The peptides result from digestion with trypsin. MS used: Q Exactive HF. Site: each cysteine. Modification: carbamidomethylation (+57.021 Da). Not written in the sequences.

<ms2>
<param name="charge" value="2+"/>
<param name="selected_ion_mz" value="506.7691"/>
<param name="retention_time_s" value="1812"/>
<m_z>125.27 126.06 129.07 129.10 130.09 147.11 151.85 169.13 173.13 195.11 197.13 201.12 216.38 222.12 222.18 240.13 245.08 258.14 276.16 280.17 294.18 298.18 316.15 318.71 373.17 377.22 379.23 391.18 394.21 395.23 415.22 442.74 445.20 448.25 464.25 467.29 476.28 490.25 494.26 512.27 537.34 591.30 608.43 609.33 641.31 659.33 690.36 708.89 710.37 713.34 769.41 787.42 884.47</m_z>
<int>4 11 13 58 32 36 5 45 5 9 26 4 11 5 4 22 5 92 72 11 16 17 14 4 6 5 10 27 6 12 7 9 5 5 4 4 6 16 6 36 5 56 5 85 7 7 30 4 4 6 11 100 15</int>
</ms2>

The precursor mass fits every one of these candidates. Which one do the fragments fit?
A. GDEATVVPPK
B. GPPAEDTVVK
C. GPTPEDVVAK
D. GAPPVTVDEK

Selected: D, GAPPVTVDEK.

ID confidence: 0.99
Fragment ions:
  129.07 b2
  129.10 y1-H2O
  130.09 y1-NH3
  147.11 y1
  169.13 internal-PV-CO
  173.13 internal-VT-CO
  195.11 internal-PP
  197.13 internal-PV
  201.12 internal-VT
  245.08 internal-DE
  258.14 y2-H2O
  276.16 y2
  280.17 internal-PVT-H2O
  294.18 internal-PPV
  298.18 internal-PVT
  316.15 internal-TVD
  373.17 y3-H2O
  391.18 y3
  394.21 y7²⁺
  395.23 internal-PPVT
  415.22 internal-VTVD
  442.74 y8²⁺
  445.20 internal-TVDE
  490.25 y4
  512.27 internal-PVTVD
  591.30 y5
  609.33 internal-PPVTVD
  641.31 internal-PVTVDE
  690.36 y6
  769.41 y7-H2O
  787.42 y7
  884.47 y8